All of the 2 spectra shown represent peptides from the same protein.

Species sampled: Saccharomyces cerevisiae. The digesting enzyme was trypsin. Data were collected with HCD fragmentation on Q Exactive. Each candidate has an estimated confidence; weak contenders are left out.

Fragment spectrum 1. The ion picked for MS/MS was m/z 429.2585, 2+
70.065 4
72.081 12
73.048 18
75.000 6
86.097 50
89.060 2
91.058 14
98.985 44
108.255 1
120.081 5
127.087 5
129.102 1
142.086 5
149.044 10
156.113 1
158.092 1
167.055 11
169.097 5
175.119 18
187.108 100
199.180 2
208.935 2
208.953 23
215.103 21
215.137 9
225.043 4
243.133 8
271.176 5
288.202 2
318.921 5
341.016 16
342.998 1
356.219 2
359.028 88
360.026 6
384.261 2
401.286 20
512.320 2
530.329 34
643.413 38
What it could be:
* DVIELLR [very strong]
Fragment matches:
187.108  a2
86.097  imm. L/I
643.413  y5
530.329  y4
215.103  b2
401.286  y3
175.119  y1
72.081  imm. V
215.137  int(IE-28)
243.133  int(IE)
271.176  y2-17
512.320  y4-18
288.202  y2
384.261  y3-17
356.219  int(IEL)
158.092  y1-17

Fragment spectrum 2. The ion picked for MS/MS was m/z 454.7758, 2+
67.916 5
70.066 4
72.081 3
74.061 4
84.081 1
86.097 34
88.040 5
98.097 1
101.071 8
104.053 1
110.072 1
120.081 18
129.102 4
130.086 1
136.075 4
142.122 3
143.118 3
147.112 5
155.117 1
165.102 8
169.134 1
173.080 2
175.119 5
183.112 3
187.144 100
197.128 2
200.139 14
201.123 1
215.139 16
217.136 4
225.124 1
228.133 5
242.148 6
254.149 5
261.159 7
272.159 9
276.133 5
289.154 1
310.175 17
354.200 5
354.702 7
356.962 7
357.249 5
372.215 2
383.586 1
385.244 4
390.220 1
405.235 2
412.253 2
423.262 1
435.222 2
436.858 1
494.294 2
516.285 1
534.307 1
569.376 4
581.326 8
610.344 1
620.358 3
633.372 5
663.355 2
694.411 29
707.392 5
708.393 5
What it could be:
* TILSAIYK [very strong]
Fragment matches:
187.144  a2
86.097  imm. L/I
694.411  y6
310.175  y2
215.139  b2
272.159  int(LSA)
581.326  y5
254.149  int(LSA-18)
147.112  y1
136.075  imm. Y
74.061  a1
129.102  y1-18
385.244  int(ILSA)
183.112  int(LS-18)
494.294  y4
197.128  b2-18
435.222  int(SAIY)
130.086  y1-17
201.123  int(LS)
423.262  y3
84.081  imm. K-17

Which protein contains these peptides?
General negative regulator of transcription subunit 1 (CDC39, P25655).